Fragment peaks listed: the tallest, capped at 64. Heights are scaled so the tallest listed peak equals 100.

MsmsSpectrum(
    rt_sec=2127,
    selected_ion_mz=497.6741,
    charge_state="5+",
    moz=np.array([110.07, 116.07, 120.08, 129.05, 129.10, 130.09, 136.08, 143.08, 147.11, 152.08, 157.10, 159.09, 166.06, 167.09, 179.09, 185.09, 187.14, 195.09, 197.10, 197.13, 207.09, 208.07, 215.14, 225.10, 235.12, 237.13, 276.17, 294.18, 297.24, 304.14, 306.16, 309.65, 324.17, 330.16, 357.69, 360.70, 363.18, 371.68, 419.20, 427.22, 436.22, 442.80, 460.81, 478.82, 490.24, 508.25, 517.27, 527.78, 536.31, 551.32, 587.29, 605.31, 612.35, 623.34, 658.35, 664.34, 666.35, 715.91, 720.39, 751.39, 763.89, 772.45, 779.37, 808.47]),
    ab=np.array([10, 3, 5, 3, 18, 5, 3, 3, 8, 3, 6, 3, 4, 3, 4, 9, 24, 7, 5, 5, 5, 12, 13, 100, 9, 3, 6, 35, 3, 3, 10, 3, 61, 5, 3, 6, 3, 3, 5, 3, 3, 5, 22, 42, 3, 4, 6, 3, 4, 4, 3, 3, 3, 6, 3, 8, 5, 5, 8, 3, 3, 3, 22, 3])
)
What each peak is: 147.11 = y1, 294.18 = y2, 536.31 = y4, 623.34 = y5, 720.39 = y6, 360.70 = y6++, 715.91 = y12++, 772.45 = y13++, 225.10 = b2, 324.17 = b3, 508.25 = b5, 605.31 = b6, 371.68 = b7++, 527.78 = b10++, 129.10 = y1-H2O, 130.09 = y1-NH3, 276.17 = y2-H2O, 207.09 = b2-H2O, 306.16 = b3-H2O, 490.24 = b5-H2O, 587.29 = b6-H2O, 197.10 = a2, 157.10 = int. PS-CO, 185.09 = int. PS, 197.13 = int. VP, 235.12 = int. PH, 237.13 = int. HV, 330.16 = int. SLE, 363.18 = int. PHQ, 419.20 = int. PSPH, 427.22 = int. PSLE, 110.07 = immonium H, 120.08 = immonium F
Call: SHVPSPHQALVTRPQ(+0.98)KPSLEFK, probability 99%
Modifications: deamidation on Q15
Chemical formula: C112H178N32O32
Matched intensity: 62%
Backbone bonds with an ion: 12 of 21
From protein: Adrenocortical dysplasia protein homolog (ACD, Q96AP0)
Position in protein: 352-373
Stretches of unproven order: S1-H2, P4-S5, Q8-A9, V11-K16, L19-E20

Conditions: Sampled organism(s): Homo sapiens. Protease for the digest: trypsin. Fragmented by HCD.